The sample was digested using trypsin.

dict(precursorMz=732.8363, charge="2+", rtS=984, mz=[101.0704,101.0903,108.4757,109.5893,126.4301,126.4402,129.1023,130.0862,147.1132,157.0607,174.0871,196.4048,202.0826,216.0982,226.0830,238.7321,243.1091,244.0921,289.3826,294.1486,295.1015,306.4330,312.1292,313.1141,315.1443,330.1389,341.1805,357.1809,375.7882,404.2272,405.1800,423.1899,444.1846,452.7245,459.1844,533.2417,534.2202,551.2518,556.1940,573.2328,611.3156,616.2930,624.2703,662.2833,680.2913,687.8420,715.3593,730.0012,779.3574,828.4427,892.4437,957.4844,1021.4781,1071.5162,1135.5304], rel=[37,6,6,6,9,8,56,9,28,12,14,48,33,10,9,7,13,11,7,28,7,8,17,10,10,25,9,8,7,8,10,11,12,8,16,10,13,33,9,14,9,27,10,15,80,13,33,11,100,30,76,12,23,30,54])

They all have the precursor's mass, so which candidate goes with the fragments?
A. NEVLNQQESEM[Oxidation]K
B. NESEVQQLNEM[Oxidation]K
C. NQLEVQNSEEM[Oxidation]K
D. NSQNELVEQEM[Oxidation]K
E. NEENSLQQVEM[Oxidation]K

Candidate D: NSQNELVEQEM[Oxidation]K.

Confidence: 99%
Peaks accounted for: 101.0704 = Q immonium, 129.1023 = y1-H2O, 130.0862 = y1-NH3, 147.1132 = y1, 174.0871 = a2, 202.0826 = b2, 216.0982 = SQ internal, 226.0830 = NE-H2O internal, 243.1091 = QN internal, 244.0921 = NE internal, 294.1486 = y2, 312.1292 = b3-H2O, 313.1141 = b3-NH3, 330.1389 = b3, 405.1800 = y3-H2O, 423.1899 = y3, 444.1846 = b4, 459.1844 = SQNE internal, 533.2417 = y4-H2O, 534.2202 = y4-NH3, 551.2518 = y4, 556.1940 = b5-NH3, 573.2328 = b5, 616.2930 = y5-CH4SO, 662.2833 = y5-H2O, 680.2913 = y5, 715.3593 = y6-CH4SO, 779.3574 = y6, 828.4427 = y7-CH4SO, 892.4437 = y7, 957.4844 = y8-CH4SO, 1021.4781 = y8, 1135.5304 = y9